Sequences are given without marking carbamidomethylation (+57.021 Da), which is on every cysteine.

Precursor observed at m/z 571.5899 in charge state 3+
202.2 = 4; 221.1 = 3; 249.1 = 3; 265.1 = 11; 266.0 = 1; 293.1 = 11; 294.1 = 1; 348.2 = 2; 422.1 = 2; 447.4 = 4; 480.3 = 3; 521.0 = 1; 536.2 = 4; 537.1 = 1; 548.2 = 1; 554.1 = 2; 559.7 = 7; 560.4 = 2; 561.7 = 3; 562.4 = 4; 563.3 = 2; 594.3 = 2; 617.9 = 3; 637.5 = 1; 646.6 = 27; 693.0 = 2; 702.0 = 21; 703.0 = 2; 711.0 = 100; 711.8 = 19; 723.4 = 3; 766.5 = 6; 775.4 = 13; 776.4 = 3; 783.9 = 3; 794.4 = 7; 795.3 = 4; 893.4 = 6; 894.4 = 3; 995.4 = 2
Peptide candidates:
1. YEEGYSTYHHGIEK (prob. 90%)
Modifications: none
Chemical formula: C77H105N19O26
Precursor mass error: +0.0 ppm
Intensity explained: 67%
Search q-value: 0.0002
Measured neutral mass: 1711.748 Da
Order taken from the database: S6-E13
Peak labels: 711.0: y12++, 646.6: y11++, 702.0: y12-H2O++, 775.4: y13++, 293.1: b2, 265.1: a2, 766.5: y13-H2O++, 536.2: y9++, 783.9: b13++, 617.9: y10++, 422.1: b3

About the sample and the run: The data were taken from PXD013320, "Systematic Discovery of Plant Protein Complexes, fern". This sample is of Ceratopteris richardii origin. Sample conditions: run type: fraction series; material: frond extract; extract: native extract, size exclusion chromatography. The proteins were cleaved with trypsin. The mass spectrometer used for acquisition was Orbitrap Fusion. Low-resolution MS/MS; allow 0.5 m/z on fragment masses.